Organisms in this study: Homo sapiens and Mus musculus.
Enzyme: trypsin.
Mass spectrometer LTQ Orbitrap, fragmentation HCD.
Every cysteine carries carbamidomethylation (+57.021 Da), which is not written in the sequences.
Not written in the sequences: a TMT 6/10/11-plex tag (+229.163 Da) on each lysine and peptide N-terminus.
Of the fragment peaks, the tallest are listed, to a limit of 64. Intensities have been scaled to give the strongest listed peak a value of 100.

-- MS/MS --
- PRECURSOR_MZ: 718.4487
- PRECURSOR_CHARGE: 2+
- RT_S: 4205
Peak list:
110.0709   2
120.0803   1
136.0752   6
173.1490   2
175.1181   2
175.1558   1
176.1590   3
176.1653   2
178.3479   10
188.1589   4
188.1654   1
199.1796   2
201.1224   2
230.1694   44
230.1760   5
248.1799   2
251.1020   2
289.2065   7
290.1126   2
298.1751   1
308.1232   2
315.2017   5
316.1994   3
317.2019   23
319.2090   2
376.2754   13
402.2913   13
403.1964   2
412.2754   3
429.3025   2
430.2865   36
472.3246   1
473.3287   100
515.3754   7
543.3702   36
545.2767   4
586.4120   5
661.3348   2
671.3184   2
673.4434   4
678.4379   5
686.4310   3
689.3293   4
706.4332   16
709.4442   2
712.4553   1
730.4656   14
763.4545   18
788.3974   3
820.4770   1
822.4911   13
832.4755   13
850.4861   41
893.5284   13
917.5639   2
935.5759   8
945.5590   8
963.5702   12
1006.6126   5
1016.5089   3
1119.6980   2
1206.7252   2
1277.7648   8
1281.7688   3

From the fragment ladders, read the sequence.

The 2+ precursor ion, m/z 718.4487, has neutral mass 1434.883 Da.

Take water plus a proton (19.018) as the start and read the y series from the C-terminus:
y1 376.2754: +357.2576 = K(+229.16)
y2 473.3287: +97.0533 = P
y3 586.4120: +113.0833 = L/I
y4 673.4434: +87.0314 = S
y5 730.4656: +57.0222 = G
y6 893.5284: +163.0628 = Y
y7 1006.6126: +113.0842 = L/I
y8 1119.6980: +113.0854 = L/I
Last y -> MH+ (whole peptide): 316.19 = S with the terminal +229.16

We read the b series from the N-terminus, starting from a proton (1.007):
b1 317.2019: +316.1946 = S with the terminal +229.16
b2 430.2865: +113.0846 = L/I
b3 543.3702: +113.0837 = L/I
b4 706.4332: +163.0630 = Y
b5 763.4545: +57.0213 = G
b6 850.4861: +87.0316 = S
b7 963.5702: +113.0841 = L/I
Delta (MH+ - H2O - last b): 454.31 = a gap that could be K(+229.16) + P

Peptide match SLLYGSIPK; calc. mass 1434.885 Da. Caveat: nothing in these steps tells L from I.

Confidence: 99%
Matched peaks: 473.33 y2+; 230.17 tag ion; 850.49 b6+; 430.29 b2+; 543.37 b3+; 317.20 b1+; 763.45 b5+; 706.43 b4+; 730.47 y5+; 822.49 a6+; 832.48 b6-H2O+; 893.53 y6+; 376.28 y1+; 402.29 a2+; 963.57 b7+; 945.56 b7-H2O+; 935.58 a7+; 515.38 a3+; 289.21 a1+; 136.08 imm. Y; 586.41 y3+; 678.44 a4+; 1006.61 y7+; 673.44 y4+; 412.28 b2-H2O+; 1119.70 y8+; 709.44 p-H2O++; 290.11 int YGS-H2O; 308.12 int YGS; 201.12 int SI; 298.18 int SIP; 712.46 y5-H2O+